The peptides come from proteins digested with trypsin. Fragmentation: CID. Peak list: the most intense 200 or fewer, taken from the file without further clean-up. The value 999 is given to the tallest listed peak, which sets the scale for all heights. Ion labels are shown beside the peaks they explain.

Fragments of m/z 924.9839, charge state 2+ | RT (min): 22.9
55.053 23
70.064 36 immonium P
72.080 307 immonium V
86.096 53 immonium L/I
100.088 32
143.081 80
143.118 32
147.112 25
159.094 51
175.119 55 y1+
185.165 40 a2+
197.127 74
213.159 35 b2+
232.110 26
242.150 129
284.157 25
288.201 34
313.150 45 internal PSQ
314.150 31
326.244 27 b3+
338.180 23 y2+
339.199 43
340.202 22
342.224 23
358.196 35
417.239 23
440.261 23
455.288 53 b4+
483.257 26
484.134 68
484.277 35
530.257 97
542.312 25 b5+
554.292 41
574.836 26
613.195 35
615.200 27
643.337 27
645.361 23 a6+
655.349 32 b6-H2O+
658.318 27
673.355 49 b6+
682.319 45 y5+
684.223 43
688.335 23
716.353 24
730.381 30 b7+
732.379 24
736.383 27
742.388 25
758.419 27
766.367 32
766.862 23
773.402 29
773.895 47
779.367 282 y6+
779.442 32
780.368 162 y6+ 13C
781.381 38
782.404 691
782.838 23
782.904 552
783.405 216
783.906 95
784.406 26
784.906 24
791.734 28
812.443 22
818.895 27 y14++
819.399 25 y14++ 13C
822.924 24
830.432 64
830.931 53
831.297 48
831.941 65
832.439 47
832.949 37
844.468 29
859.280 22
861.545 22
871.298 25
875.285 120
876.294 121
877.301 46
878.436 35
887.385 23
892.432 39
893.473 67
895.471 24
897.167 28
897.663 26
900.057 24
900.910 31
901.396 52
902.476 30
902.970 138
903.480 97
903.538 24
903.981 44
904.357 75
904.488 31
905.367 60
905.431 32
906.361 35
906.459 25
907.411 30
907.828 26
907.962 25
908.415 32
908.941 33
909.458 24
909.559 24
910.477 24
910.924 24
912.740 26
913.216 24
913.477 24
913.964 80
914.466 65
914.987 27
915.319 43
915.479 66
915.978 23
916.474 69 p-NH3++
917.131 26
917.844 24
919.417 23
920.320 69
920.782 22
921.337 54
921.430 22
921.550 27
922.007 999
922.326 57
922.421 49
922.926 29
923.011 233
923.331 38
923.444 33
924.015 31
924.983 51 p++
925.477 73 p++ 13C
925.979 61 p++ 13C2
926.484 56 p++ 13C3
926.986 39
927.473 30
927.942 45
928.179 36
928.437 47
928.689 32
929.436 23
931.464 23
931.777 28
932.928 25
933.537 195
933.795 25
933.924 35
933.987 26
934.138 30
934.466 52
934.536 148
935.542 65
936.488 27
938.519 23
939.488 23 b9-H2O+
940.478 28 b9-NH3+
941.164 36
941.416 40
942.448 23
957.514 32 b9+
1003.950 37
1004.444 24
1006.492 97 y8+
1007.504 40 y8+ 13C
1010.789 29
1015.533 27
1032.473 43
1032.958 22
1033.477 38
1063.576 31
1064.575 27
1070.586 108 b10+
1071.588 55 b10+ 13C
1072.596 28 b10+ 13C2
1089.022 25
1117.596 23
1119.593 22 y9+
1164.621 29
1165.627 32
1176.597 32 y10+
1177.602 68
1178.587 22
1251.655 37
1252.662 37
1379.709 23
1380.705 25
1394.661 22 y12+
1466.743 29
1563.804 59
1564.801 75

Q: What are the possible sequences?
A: LVIESMGINIPSQEYR
Reliability: high, 99%

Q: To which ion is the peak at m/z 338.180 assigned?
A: What appears at m/z 338.180 is y2+, namely the last 2 residues (YR), charge 1+.

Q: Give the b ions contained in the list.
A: b2, b3, b4, b5, b6, b7, b9 and b10.

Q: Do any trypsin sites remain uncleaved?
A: Zero.

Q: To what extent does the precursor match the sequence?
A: The computed m/z is 924.9798; the error is therefore +4.4 ppm.